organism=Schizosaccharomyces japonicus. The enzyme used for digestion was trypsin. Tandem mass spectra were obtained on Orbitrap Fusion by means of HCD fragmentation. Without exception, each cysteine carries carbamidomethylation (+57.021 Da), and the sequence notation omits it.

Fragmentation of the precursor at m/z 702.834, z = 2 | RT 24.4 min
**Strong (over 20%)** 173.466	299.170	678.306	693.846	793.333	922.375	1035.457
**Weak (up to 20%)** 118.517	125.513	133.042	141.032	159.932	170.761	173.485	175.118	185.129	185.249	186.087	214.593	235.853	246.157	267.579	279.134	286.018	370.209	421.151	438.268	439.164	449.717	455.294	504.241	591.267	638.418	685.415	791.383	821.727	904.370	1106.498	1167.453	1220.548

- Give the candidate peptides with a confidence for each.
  {"LANALEDSSEEAR": "99%"}

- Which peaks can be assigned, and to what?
  175.118 y1
185.129 b2
186.087 int(AN)
246.157 y2
299.170 b3
370.209 b4
504.241 y4
678.306 y6
793.333 y7
904.370 y8-18
922.375 y8
1035.457 y9
1106.498 y10
1220.548 y11